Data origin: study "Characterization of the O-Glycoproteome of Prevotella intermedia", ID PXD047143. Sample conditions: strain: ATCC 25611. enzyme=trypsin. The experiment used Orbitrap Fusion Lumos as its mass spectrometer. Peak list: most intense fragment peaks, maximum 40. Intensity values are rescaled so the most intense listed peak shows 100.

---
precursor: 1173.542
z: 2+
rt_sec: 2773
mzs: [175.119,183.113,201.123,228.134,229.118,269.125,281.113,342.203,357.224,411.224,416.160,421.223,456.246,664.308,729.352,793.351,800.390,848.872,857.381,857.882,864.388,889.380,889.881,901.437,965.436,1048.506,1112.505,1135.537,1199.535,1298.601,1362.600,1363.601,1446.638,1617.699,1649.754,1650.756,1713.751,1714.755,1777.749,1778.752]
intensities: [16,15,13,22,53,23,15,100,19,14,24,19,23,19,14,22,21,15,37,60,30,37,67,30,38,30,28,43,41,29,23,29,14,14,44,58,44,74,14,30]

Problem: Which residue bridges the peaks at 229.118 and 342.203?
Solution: Between the peaks lies a gap of 113.085, matching leucine or isoleucine (L/I), for which the residue mass is 113.084.

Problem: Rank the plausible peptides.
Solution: IDLLNPGNM[+15.9949]YSFTAEQDM[+15.9949]VR
Confidence in the match: 0.99

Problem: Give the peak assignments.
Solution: {"y1": 175.119, "a2": 201.123, "b2": 229.118, "NPG internal": 269.125, "b3": 342.203, "y3-CH4SO": 357.224, "PGNM[+15.9949] internal": 416.160, "y3": 421.223, "DLLN internal": 456.246, "y5": 664.308, "y6-CH4SO": 729.352, "y6": 793.351, "y7-CH4SO": 800.390, "y15-CH4SO^2": 857.381, "y15-CH4SO^2 iso1": 857.882, "y7": 864.388, "y15^2": 889.380, "y15^2 iso1": 889.881, "y8-CH4SO": 901.437, "y8": 965.436, "y9-CH4SO": 1048.506, "y9": 1112.505, "y10-CH4SO": 1135.537, "y10": 1199.535, "y11-CH4SO": 1298.601, "y11": 1362.600, "y11 iso1": 1363.601, "y15-CH4SO": 1713.751, "y15-CH4SO iso1": 1714.755, "y15": 1777.749}

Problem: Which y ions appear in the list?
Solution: y1, y3, y5, y6, y7, y8, y9, y10, y11 and y15.

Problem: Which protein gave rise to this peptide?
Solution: Interpain A (pin0048, A9J7N5), residues 378 to 397 (shared; other genes: 14).